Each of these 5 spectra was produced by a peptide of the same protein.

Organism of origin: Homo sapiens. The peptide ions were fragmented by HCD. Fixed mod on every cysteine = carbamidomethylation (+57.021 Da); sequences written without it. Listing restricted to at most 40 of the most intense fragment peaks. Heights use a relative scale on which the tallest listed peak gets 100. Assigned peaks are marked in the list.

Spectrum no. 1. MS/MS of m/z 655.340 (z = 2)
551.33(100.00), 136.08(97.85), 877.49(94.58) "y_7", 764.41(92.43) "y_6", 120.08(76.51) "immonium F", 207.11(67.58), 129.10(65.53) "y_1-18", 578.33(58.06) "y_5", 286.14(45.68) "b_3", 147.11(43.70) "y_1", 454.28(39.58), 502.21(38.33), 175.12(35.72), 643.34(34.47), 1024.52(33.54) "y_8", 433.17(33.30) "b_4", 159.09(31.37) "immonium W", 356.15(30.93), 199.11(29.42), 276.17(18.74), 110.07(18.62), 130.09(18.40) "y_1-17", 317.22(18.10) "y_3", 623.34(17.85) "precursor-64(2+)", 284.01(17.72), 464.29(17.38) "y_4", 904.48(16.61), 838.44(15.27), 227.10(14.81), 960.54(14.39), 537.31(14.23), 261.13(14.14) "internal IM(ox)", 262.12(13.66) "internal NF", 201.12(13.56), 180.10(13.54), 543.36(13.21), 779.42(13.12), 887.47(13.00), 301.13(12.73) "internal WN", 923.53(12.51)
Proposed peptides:
1. GDIM(ox)LWNFGIK - 90%

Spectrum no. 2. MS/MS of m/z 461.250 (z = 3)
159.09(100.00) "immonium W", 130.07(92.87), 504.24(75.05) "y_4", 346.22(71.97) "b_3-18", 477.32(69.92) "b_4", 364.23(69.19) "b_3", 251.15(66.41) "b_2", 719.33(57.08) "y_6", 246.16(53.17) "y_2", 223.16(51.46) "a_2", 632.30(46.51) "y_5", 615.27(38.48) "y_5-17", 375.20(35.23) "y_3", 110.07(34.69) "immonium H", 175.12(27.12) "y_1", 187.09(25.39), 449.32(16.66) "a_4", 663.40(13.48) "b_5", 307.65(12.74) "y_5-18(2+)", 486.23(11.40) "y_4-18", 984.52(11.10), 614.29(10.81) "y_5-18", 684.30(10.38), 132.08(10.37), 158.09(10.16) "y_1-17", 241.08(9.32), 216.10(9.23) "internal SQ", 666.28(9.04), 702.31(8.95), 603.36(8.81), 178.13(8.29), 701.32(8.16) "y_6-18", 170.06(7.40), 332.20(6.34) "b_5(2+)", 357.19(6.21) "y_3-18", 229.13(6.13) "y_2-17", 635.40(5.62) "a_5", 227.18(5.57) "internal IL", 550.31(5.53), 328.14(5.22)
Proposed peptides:
1. HILIWSQEEAR - 90%

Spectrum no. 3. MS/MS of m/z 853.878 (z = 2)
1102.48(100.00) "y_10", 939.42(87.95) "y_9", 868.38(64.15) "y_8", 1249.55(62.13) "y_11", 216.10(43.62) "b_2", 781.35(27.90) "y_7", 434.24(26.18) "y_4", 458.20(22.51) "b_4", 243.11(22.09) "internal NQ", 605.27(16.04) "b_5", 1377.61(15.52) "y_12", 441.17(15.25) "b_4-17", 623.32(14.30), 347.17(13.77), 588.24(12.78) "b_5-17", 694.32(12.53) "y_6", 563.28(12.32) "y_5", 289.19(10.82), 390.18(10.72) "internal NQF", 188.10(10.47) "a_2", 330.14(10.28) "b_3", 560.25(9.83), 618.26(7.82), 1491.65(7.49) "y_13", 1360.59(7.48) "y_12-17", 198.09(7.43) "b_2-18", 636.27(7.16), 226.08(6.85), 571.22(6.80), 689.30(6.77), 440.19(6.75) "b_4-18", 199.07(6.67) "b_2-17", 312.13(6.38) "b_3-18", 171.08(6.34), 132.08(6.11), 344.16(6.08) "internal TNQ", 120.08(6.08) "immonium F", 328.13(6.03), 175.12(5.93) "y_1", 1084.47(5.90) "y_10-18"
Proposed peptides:
1. NTNQFYASSMEGTTR - 99%

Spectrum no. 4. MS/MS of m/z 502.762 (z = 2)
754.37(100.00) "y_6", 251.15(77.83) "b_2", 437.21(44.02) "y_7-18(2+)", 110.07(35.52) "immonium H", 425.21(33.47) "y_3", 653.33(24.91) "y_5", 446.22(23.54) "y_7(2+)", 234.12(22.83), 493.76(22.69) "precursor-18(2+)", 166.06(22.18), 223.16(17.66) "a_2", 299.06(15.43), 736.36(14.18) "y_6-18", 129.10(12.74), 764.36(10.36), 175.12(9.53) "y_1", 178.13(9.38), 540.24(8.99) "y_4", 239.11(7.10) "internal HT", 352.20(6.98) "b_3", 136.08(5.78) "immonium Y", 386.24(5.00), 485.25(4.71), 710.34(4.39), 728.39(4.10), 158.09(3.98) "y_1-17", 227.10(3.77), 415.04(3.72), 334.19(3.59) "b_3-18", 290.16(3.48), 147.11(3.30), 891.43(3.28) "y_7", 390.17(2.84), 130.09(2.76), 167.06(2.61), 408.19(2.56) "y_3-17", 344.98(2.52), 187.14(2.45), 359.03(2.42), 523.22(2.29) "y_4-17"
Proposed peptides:
1. LHTLDSYR - 99%

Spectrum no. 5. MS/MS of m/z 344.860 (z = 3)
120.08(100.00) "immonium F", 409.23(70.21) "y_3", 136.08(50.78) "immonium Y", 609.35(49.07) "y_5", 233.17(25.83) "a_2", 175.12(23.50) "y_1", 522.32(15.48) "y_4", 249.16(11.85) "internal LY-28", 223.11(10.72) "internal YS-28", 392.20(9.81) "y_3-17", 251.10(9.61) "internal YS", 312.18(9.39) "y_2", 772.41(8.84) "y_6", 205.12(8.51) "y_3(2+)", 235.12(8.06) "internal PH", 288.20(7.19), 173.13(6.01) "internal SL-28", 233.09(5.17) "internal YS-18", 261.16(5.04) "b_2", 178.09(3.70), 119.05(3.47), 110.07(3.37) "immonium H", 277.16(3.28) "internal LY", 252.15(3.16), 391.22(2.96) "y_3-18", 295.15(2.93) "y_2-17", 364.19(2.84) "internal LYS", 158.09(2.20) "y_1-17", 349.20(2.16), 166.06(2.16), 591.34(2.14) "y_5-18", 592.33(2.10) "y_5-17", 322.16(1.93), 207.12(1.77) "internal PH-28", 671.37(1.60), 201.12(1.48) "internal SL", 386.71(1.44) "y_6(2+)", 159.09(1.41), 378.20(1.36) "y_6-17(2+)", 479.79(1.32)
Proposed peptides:
1. FLYSLPHR - 99%

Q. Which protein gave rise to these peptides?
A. DNA damage-binding protein 2 (DDB2, Q92466).

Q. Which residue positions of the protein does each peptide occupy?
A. LHTLDSYR (95-102), GDIMLWNFGIK (134-144), NTNQFYASSMEGTTR (168-182), FLYSLPHR (281-288), HILIWSQEEAR (414-424).

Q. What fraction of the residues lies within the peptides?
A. Together they cover 53 out of 427 residues (12%).